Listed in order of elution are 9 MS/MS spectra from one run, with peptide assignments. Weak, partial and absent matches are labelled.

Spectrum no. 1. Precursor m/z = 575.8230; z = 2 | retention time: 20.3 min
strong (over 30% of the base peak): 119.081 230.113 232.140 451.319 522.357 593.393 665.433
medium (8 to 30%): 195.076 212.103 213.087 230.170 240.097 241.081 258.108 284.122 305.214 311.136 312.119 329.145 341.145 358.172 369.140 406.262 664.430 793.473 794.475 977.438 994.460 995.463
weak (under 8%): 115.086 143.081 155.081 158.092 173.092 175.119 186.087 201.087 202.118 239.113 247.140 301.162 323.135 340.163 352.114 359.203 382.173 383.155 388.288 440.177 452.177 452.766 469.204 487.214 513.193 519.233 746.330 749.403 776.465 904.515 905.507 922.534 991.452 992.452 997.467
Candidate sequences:
  TQQEAAAK[+304.2071] 99%
Backbone bonds with an ion: 6 of 7; Neutral mass: 1149.631 Da; Order not fixed by the main ion series: T1-Q2
Fragment matches:
internal AA-CO: 115.086
internal AA: 143.081
internal EA-CO: 173.092
internal EA: 201.087
a2+: 202.118
b2-H2O+: 212.103
b2-NH3+: 213.087
b2+: 230.113
internal QE-H2O: 240.097
internal QE: 258.108
tag ion: 305.214
internal QEA-H2O: 311.136
internal QEA: 329.145
b3-H2O+: 340.163
b3-NH3+: 341.145
b3+: 358.172
y1+: 451.319
b4-H2O+: 469.204
b4+: 487.214
y2+: 522.357
y3+: 593.393
y4+: 664.430
y5+: 793.473

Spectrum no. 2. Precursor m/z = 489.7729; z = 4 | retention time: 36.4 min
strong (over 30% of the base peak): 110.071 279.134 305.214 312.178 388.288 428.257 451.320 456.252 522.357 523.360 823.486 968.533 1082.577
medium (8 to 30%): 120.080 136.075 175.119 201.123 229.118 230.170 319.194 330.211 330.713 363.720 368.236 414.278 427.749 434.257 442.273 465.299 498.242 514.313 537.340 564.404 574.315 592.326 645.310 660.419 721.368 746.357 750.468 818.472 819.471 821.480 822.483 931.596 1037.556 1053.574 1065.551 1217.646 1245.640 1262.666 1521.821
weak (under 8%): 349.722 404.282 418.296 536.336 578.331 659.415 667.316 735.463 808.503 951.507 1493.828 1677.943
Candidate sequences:
  [+304.2071]-R[+14.0157]GGHQNNYK[+304.2071]PY 85%
  other 15%
Backbone bonds with an ion: 6 of 10; Neutral mass: 1955.062 Da; Order not fixed by the main ion series: R1-H4, P10-Y11
Fragment matches:
imm H: 110.071
imm Y: 136.075
y2+: 279.134
tag ion: 305.214
b4++: 363.720
b5++: 427.749
b6-NH3+: 951.507
b6+: 968.533
b7-NH3+: 1065.551
b7+: 1082.577
a8+: 1217.646
b8+: 1245.640
b9+: 1677.943

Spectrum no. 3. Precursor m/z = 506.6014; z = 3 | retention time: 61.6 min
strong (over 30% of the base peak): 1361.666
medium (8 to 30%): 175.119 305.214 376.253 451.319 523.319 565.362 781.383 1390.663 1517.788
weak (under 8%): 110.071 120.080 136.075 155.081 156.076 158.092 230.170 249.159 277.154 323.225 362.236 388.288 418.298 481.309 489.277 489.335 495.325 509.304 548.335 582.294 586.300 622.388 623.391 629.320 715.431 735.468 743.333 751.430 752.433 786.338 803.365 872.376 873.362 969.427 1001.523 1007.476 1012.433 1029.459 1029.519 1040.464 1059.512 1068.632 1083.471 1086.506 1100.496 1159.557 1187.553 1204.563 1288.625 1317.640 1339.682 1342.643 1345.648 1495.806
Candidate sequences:
  [+304.2071]-LAPEYEAAATR plus a sodium ion in place of a proton (+21.982 Da), site not determined 90%
Neutral mass: 1516.782 Da
Fragment matches:
imm Y: 136.075
y1-NH3+: 158.092
y1+: 175.119
tag ion: 305.214
b1+: 418.298
y5+: 489.277
b2+: 489.335
y7+: 781.383
a6+: 1001.523
y9-NH3+: 1012.433
y9+: 1029.459
b6+: 1029.519
y10-NH3+: 1083.471
y10+: 1100.496
precursor+: 1517.788

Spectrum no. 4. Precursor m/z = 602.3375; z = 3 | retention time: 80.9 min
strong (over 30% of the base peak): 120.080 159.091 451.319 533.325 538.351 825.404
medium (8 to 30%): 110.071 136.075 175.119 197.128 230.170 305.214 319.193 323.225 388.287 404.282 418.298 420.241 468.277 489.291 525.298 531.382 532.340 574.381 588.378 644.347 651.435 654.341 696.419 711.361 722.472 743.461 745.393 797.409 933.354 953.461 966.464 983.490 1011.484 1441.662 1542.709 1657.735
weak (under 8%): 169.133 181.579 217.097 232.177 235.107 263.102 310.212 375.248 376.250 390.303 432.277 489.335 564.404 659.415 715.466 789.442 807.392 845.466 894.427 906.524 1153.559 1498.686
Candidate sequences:
  [+304.2071]-YGEGNWAAISK[+304.2071] isolated at M+1 99%
Backbone bonds with an ion: 10 of 10; Neutral mass: 1803.991 Da (M+1 peak); Order not fixed by the main ion series: none
Fragment matches:
imm Y: 136.075
imm W: 159.091
tag ion: 305.214
y1+: 451.319
b1+: 468.277
b2+: 525.298
y2+: 538.351
y3+: 651.435
b3+: 654.341
b4+: 711.361
y4+: 722.472
a5+: 797.409
b5-H2O+: 807.392
b5+: 825.404
a6+: 983.490
b6+: 1011.484
b8+: 1153.559

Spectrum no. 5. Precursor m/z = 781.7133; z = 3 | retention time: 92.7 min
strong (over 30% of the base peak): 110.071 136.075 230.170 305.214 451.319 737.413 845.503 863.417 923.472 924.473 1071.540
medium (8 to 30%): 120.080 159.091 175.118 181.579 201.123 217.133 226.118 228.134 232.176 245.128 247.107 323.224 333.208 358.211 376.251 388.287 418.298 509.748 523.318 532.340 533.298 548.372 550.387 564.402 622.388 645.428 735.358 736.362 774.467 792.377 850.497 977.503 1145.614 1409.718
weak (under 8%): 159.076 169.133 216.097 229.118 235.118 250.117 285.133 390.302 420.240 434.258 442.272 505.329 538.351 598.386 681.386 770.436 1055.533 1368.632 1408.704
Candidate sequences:
  [+304.2071]-GGNSN[+0.9840]GALC[+57.0215]HFPFLYNNR 60%
  other 40%
Neutral mass: 2342.118 Da
Fragment matches:
imm H: 110.071
imm F: 120.080
imm Y: 136.075
y1+: 175.118
tag ion: 305.214
internal PFL: 358.211
b3+: 533.298
b5+: 735.358
b6+: 792.377
b7+: 863.417
y7+: 923.472

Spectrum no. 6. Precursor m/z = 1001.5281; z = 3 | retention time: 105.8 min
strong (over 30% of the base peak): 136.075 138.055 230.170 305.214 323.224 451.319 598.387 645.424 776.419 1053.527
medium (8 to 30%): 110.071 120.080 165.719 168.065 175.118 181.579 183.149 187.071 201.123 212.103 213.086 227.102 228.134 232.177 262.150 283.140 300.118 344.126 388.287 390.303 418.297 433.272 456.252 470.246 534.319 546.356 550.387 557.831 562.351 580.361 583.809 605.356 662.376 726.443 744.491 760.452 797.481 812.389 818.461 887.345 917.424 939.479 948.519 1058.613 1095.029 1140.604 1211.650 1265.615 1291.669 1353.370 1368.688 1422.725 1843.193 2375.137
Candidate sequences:
  [+304.2071]-QTAGNYNLSNVLPNAPDMAQFK[+304.2071] isolated at M+1 95%
Backbone bonds with an ion: 14 of 21; Neutral mass: 3001.562 Da (M+1 peak); Order not fixed by the main ion series: L8-L12, P13-N14, P16-M18
Fragment matches:
imm F: 120.080
imm Y: 136.075
internal PNA: 283.140
tag ion: 305.214
internal PDM: 344.126
b1+: 433.272
y1+: 451.319
y5-NH3++: 456.252
b2+: 534.319
y2+: 598.387
b3+: 605.356
b4+: 662.376
y3+: 726.443
b5+: 776.419
y4+: 797.481
b6+: 939.479
b7+: 1053.527
y7+: 1140.604
y8+: 1211.650
y10+: 1422.725

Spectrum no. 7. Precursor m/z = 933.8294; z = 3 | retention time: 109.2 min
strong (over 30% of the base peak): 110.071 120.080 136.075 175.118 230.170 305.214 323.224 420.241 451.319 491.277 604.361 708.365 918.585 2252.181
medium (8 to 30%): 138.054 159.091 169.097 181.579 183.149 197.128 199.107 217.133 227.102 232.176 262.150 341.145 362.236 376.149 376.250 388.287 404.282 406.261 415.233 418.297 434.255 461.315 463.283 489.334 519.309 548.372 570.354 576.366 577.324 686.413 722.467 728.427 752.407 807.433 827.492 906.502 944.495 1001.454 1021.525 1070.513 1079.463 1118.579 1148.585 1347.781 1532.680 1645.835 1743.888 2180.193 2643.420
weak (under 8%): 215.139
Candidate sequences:
  [+304.2071]-AGSGMVVDAASSN[+0.9840]GPFQPVALLHIR 90%
Backbone bonds with an ion: 10 of 24; Neutral mass: 2798.466 Da; Order not fixed by the main ion series: G2-G4, A9-N13, G14-Q17, P18-V19, A20-I24
Fragment matches:
imm H: 110.071
imm F: 120.080
y1+: 175.118
tag ion: 305.214
b1+: 376.250
b4+: 577.324
b5+: 708.365
y6+: 722.467
b6+: 807.433
b7+: 906.502
y8+: 918.585
b8+: 1021.525
y12+: 1347.781

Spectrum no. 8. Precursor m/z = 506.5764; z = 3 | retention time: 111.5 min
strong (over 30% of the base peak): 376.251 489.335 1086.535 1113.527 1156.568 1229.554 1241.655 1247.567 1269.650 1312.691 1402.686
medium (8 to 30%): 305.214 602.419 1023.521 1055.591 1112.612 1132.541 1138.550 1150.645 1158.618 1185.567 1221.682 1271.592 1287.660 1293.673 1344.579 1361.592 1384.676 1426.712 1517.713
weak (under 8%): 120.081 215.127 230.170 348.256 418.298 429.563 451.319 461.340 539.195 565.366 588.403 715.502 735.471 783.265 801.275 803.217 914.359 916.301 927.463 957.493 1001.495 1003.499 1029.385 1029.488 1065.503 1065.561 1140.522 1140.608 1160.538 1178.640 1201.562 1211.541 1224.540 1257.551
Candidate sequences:
  [+304.2071]-ALLLLC[+57.0215]GGEDD and a calcium ion in place of two protons (+37.947 Da), position not fixed by the fragments 90%
Neutral mass: 1516.707 Da
Fragment matches:
tag ion: 305.214
a1+: 348.256
b1+: 376.251
a2+: 461.340
b2+: 489.335
b3+: 602.419
b4+: 715.502
y7+: 803.217
y8+: 916.301
y9+: 1029.385
a9+: 1241.655
b9+: 1269.650
b10+: 1384.676
precursor+: 1517.713

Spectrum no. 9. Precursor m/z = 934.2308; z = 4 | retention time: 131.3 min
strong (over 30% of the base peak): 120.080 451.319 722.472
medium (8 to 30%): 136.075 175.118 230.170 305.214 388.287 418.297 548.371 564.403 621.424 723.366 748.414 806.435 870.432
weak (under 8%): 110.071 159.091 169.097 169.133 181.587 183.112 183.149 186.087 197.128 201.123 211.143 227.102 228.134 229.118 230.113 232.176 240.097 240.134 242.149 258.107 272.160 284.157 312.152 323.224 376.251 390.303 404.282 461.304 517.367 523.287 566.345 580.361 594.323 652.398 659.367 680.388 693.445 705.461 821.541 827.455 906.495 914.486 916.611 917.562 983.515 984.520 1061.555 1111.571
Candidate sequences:
  [+304.2071]-M[+15.9949]AAEFIQQFNNQAFSVGQQLVFSFNDK[+304.2071] isolated at M+1 90%
Backbone bonds with an ion: 12 of 26; Neutral mass: 3732.894 Da (M+1 peak); Order not fixed by the main ion series: M1-A2, Q8-V21
Fragment matches:
imm F: 120.080
tag ion: 305.214
y1+: 451.319
b2+: 523.287
y2+: 566.345
b3+: 594.323
b4-CH4SO+: 659.367
y3+: 680.388
b4+: 723.366
b5-CH4SO+: 806.435
y4+: 827.455
b5+: 870.432
y5+: 914.486
b6+: 983.515
b6+ iso1: 984.520
y6+: 1061.555
b7+: 1111.571

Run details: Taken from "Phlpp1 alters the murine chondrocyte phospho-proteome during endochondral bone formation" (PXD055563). Origin (species): Mus musculus. Recorded for this sample: material: chondrocytes; extract: total protein (unenriched); fraction: 09. For digestion, trypsin was used. For these measurements the instrument was Orbitrap Fusion Lumos.